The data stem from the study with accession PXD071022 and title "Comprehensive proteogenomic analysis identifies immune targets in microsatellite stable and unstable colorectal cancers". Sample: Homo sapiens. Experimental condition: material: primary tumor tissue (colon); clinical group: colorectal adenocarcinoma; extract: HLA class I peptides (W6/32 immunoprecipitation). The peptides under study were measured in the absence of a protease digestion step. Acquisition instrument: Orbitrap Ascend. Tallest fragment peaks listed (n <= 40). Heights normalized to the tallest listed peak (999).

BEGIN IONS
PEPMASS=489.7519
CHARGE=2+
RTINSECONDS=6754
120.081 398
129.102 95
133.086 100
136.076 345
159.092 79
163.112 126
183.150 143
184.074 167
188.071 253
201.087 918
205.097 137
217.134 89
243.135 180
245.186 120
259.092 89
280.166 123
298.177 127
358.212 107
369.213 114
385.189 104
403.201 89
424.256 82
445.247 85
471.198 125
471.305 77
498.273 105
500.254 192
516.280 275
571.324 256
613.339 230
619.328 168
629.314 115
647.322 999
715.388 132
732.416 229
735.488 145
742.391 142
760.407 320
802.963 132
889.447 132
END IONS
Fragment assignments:
358.21 b3
445.25 b4
516.28 b5
647.32 b6
760.41 b7
889.45 b8
201.09 y2-18
498.27 b5-18
629.31 b6-18
742.39 b7-18
217.13 a2
619.33 a6
732.42 a7
243.14 LE internal
280.17 PLS-18 internal
298.18 PLS internal
369.21 PLSA internal
403.20 LSAM internal
500.25 PLSAM internal
613.34 PLSAML internal
120.08 imm F
Top candidate: FPLSAMLEA (prob. 98%)
Monoisotopic mass: 977.4892 Da
Matched intensity: 65%
Cleavages seen: 6 of 8
Protein: Mannose-1-phosphate guanylyltransferase regulatory subunit alpha (GMPPA, Q96IJ6)
Protein positions: 121-129
Measured neutral mass: 977.489 Da